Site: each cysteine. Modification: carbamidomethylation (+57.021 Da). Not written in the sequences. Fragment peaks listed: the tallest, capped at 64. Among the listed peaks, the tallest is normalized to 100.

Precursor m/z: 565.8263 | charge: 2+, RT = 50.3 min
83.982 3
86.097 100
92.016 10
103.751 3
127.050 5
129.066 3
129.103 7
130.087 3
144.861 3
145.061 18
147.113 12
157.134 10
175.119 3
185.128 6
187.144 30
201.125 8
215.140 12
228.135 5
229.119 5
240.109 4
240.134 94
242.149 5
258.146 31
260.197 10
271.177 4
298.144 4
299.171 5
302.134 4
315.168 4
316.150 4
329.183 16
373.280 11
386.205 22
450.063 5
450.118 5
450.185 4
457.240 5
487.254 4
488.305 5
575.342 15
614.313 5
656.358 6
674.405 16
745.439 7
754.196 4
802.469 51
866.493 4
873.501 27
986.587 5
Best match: [Carbamyl]-TLAGAVSDLLK (fairly confident, 90%)
Modifications: carbamylation on the N-terminus; Chemical formula: C49H87N13O17; Explained intensity: 81%; Cleavages seen: 10 of 10; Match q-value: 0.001; Stretches of unproven order: none
Matched peaks: 86.097 -> Imm-L/I | 129.066 -> int(AG) | 129.103 -> y1-H2O | 130.087 -> y1-NH3 | 145.061 -> b1 | 147.113 -> y1 | 157.134 -> int(LA-CO) | 185.128 -> int(LA) | 201.125 -> int(DL-CO) | 228.135 -> int(GAV) | 229.119 -> int(DL) | 240.134 -> b2-H2O | 242.149 -> int(LAG) | 258.146 -> b2 | 260.197 -> y2 | 299.171 -> int(AGAV) | 302.134 -> int(VSD) | 315.168 -> int(GAVS) | 316.150 -> int(SDL) | 329.183 -> b3 | 373.280 -> y3 | 386.205 -> b4 | 457.240 -> b5 | 488.305 -> y4 | 575.342 -> y5 | 674.405 -> y6 | 745.439 -> y7 | 802.469 -> y8 | 873.501 -> y9 | 986.587 -> y10

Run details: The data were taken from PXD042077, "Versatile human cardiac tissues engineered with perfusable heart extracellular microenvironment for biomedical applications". Sample from Sus scrofa domesticus. Sample details: material: decellularized heart extracellular matrix hydrogel. Cleavage enzyme: trypsin. Instrument: Q Exactive HF; fragmentation: HCD.